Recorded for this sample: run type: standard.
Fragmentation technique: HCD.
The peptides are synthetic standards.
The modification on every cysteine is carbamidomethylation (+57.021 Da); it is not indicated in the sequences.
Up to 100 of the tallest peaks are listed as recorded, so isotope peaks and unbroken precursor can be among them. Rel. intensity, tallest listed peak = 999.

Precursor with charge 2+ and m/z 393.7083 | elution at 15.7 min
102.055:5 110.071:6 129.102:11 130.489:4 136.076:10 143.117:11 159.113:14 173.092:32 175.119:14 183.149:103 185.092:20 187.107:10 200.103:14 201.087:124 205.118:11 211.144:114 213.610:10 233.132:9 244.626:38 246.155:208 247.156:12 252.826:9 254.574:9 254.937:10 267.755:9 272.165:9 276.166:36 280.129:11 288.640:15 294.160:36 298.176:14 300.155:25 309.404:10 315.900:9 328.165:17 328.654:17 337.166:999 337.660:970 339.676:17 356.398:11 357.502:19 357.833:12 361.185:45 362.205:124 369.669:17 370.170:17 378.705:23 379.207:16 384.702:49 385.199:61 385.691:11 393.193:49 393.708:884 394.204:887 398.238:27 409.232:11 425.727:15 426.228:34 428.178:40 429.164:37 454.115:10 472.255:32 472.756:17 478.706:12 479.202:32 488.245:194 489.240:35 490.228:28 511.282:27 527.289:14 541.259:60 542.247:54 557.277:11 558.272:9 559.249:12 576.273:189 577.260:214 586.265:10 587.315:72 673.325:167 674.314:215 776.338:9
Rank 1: LPSQDAR, 99%
Formula: C32H55N11O12; Calculated monoisotopic mass: 785.4032 Da; Precursor error: -1.4 ppm; Matched intensity: 45%; Backbone bonds with an ion: 6 of 6
Ion assignments: [(337.166, "y6(2+)"), (393.708, "parent(2+)"), (246.155, "y2"), (576.273, "y5"), (673.325, "y6"), (211.144, "b2"), (183.149, "a2"), (385.199, "parent-NH3(2+)"), (541.259, "b5"), (384.702, "parent-H2O(2+)"), (361.185, "y3"), (428.178, "internal PSQD"), (489.240, "y4"), (185.092, "internal PS"), (328.654, "y6-NH3(2+)"), (328.165, "y6-H2O(2+)"), (288.640, "y5(2+)"), (175.119, "y1"), (298.176, "b3"), (559.249, "y5-NH3"), (247.156, "y2 isotope"), (280.129, "y5-NH3(2+)")]